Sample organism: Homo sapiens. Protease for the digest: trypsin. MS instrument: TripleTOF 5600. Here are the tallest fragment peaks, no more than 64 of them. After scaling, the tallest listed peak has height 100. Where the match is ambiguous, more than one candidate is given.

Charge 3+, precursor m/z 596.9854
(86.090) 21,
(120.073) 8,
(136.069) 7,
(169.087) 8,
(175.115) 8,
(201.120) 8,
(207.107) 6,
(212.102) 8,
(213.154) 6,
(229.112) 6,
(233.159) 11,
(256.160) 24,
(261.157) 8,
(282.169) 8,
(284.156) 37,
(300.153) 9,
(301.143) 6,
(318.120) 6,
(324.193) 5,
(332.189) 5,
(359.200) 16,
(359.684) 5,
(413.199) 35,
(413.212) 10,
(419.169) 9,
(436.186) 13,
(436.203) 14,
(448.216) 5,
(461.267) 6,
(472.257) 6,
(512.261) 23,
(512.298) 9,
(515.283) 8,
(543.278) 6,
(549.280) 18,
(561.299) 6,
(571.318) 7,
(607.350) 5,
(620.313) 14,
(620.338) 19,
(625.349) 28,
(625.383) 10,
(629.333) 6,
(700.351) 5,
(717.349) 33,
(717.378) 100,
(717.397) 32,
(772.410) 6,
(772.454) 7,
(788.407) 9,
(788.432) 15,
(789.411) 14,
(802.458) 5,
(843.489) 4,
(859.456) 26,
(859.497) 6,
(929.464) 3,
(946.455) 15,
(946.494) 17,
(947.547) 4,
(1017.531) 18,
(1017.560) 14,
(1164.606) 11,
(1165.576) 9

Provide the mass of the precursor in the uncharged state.
(m/z − 1.00728) × 3 = 1787.934 Da.

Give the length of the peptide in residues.
Peptide length = 17 residues.

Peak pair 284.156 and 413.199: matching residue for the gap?
They sit 129.043 apart, and that matches glutamate (E) (residue mass 129.043).

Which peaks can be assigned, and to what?
436.203 y(3)
549.280 y(4)
620.313 y(5)
717.378 y(6)
788.407 y(7)
859.456 y(8)
946.494 y(9)
1017.531 y(10)
284.156 b(3)
413.199 b(4)
625.349 b(6)
772.410 b(7)
318.120 y(2)-NH3
419.169 y(3)-NH3
700.351 y(6)-NH3
929.464 y(9)-NH3
607.350 b(6)-H2O
261.157 LF internal
300.153 GLE internal

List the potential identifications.
[+42.0106]-AGLEVLFASAAPAITC[+57.0215]R
Est. probability: 99%
Close rivals: -

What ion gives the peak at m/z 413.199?
At m/z 413.199: b(4), corresponding to the first 4 residues (AGLE), charge 1+.

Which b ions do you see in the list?
b3, b4, b6 and b7.

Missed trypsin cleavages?
None.

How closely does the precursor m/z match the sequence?
theoretical_mz=596.9819; error=+5.8 ppm.